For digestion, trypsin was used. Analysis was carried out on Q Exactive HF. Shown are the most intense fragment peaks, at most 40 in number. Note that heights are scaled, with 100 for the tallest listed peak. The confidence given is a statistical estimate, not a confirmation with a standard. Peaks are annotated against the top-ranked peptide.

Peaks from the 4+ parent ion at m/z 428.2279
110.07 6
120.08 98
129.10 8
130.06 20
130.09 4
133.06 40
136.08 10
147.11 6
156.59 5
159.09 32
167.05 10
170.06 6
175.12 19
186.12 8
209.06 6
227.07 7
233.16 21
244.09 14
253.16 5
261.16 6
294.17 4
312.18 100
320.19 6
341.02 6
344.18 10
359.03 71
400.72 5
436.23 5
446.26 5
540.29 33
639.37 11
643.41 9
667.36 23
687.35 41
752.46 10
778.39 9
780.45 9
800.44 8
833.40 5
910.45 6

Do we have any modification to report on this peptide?
None to report.

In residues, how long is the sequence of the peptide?
A total of 14 residues.

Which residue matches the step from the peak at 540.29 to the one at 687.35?
Peak-to-peak difference 147.06; matches phenylalanine (F), residue mass 147.07.

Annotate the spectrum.
mz,ion
175.12,y1
312.18,y2
156.59,y2^2
540.29,y4
687.35,y5
344.18,y5^2
800.44,y6
400.72,y6^2
244.09,b2
910.45,b8
294.17,y2-H2O
227.07,b2-NH3
233.16,int LF-CO
261.16,int LF
110.07,immonium H
120.08,immonium F
159.09,immonium W

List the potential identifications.
DQLRPGGWLFIDHR
Conf.: high

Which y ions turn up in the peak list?
y1, y2, y4, y5 and y6.

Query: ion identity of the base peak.
It is y2 at m/z 312.18: the last 2 residues (HR), charge 1+.

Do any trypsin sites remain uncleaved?
There are none.

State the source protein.
Glycine N-methyltransferase (LOC116294365, A0A6P8HN73, Actinia tenebrosa), residues 165 to 178.